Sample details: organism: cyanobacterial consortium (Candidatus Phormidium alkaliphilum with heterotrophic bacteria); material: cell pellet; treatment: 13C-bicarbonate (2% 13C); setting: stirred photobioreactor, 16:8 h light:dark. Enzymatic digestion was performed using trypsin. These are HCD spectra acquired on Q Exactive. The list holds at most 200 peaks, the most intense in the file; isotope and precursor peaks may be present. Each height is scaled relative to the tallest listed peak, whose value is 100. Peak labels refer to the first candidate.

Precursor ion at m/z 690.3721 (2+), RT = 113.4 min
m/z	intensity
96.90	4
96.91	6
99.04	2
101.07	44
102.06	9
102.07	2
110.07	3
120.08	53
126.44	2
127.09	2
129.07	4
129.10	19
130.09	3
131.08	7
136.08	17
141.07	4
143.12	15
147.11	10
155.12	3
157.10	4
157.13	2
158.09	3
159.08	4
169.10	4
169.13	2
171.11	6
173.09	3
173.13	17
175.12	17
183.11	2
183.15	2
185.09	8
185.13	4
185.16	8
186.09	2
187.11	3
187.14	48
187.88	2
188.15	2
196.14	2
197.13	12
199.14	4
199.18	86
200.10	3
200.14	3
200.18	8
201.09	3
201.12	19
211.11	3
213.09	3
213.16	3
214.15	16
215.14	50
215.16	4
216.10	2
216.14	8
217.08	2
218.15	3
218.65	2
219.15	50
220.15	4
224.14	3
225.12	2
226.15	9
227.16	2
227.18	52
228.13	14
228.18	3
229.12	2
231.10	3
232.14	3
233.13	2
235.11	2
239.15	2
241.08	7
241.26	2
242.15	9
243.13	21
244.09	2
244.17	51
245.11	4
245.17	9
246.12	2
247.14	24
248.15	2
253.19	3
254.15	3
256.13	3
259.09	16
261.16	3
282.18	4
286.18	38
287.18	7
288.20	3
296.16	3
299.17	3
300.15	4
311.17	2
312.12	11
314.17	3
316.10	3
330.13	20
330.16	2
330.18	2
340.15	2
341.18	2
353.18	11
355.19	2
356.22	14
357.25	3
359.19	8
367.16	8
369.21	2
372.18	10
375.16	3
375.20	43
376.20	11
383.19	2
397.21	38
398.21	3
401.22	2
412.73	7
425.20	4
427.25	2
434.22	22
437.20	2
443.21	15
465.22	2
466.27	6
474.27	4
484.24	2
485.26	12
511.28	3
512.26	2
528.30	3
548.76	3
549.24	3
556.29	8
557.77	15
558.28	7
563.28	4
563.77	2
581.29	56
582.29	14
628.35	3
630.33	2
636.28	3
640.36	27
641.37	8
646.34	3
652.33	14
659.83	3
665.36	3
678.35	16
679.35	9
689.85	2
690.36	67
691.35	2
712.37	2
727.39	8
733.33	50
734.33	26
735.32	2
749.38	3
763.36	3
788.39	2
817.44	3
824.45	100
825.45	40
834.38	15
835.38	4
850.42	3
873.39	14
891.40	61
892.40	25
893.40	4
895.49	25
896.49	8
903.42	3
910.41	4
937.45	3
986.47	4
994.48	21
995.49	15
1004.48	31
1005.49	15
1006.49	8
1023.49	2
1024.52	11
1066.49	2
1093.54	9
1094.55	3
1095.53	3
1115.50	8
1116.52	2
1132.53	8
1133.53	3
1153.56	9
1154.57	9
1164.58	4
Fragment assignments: 824.45 y8, 199.18 a2, 581.29 int PSPALD, 227.18 b2, 244.17 y2, 825.45 y8 isotope, 397.21 int PALD, 640.36 y6, 895.49 y9, 330.13 int EEA, 129.10 y1-H2O, 443.21 int LEEA, 582.29 int PSPALD isotope, 356.22 b3, 485.26 b4, 1024.52 y10, 312.12 int EEA-H2O, 353.18 int APSP, 147.11 y1, 372.18 int LEE, 1153.56 y11, 102.06 Imm-E, 245.17 y2 isotope, 226.15 y2-H2O, 200.18 a2 isotope, 359.19 y3, 896.49 y9 isotope, 727.39 y7, 556.29 b5, 641.37 y6 isotope, 412.73 y8++, 300.15 int ALD, 282.18 int PAL, 528.30 a5, 398.21 int PALD isotope, 256.13 int APS, 130.09 y1-NH3, 228.18 b2 isotope, 355.19 y7-H2O++, 341.18 y3-H2O, 369.21 int SPAL
Candidate: LLEEAPSPALDPK [0.99]
Calculated monoisotopic mass: 1378.7344 Da; Precursor mass error: -3.4 ppm; Bond coverage: 9 of 12; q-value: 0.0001; Measured neutral mass: 1378.730 Da